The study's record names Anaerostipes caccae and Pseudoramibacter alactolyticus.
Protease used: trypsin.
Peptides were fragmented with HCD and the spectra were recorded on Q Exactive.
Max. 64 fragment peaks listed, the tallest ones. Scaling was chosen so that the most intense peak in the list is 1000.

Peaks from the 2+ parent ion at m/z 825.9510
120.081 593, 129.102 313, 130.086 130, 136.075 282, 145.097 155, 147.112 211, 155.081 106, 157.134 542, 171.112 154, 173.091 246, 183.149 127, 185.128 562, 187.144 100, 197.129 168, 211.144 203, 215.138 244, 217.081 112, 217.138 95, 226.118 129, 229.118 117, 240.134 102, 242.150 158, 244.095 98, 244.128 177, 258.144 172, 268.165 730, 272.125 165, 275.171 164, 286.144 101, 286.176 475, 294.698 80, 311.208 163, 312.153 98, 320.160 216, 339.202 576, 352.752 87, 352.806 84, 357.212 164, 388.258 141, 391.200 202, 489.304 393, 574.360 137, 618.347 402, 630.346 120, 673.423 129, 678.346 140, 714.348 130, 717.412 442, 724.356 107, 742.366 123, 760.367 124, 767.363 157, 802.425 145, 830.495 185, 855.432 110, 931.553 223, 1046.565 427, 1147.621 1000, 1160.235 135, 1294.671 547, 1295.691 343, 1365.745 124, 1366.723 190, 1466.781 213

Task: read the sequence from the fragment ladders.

With m/z 825.9510 and charge 2+, the precursor has a neutral mass of 1649.887 Da.

y ions: C-terminus first, starting mass water plus a proton (19.018):
y1 147.112: +128.094 = K
y2 275.171: +128.059 = Q
y3 388.258: +113.087 = L/I
y4 489.304: +101.046 = T
y5 618.347: +129.043 = E
y6 717.412: +99.065 = V
y7 830.495: +113.083 = L/I
y8 931.553: +101.058 = T
y9 1046.565: +115.012 = D
y10 1147.621: +101.056 = T
y11 1294.671: +147.050 = F
Remainder from the last y ion to MH+: 356.22 = residues left unassigned

b-ion ladder, read starting at the N-terminus, from a single proton (1.007):
b2 185.128: +184.121 = maybe A + L/I; order not shown
b3 286.176: +101.048 = T
b4 357.212: +71.036 = A

Combined: (184.121 Da)TAFTDTLVETLQK. These steps give only the mass of each gap. Any L could be I.

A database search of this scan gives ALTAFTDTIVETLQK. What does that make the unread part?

AL weighs 184.121, for the gap of 184.121.
Total: 1649.888 Da calculated, 1649.887 Da from the precursor.

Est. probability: 0.99
Peaks accounted for:
- y10+, 1147.621
- b3-H2O+, 268.165
- imm F, 120.081
- b4-H2O+, 339.202
- b2+, 185.128
- y11+, 1294.671
- a2+, 157.134
- b3+, 286.176
- y6+, 717.412
- y9+, 1046.565
- y5+, 618.347
- y4+, 489.304
- y1-H2O+, 129.102
- int. TA, 173.091
- int. LT, 215.138
- y8+, 931.553
- int. TAF, 320.160
- y13+, 1466.781
- y1+, 147.112
- y7+, 830.495
- y2-NH3+, 258.144
- int. LT-H2O, 197.129
- b4+, 357.212
- y2+, 275.171
- int. LQ, 242.150
- int. TA-CO, 145.097
- y3+, 388.258
- y1-NH3+, 130.086
- y12+, 1365.745
- int. VE, 229.118
- int. TD, 217.081
- int. TA-H2O, 155.081
- int. LT-CO, 187.144